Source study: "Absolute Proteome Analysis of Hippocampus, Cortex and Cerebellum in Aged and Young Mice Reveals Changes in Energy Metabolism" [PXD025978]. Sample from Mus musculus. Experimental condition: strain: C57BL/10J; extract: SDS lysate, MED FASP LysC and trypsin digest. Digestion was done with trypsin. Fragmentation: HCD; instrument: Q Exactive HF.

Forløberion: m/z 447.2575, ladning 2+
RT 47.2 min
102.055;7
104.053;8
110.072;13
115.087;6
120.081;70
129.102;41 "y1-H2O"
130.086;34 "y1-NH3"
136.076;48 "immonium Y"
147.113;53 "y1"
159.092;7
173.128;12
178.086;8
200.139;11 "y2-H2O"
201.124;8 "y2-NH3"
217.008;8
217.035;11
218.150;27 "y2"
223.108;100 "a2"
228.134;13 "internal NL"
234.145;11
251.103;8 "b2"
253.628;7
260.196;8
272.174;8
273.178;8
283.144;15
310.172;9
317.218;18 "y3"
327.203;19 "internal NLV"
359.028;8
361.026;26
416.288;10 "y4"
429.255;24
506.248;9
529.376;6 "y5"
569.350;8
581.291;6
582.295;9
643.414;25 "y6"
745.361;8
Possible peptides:
1. SYNLVVAK (confidence 99%)
Modified residues: none; Chemical formula: C41H68N10O12; Monoisotopic mass: 892.5018 Da; Matched intensity: 57%; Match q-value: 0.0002; Source protein: Band 4.1-like protein 2 (Epb41l2, O70318); Taxon: Mus musculus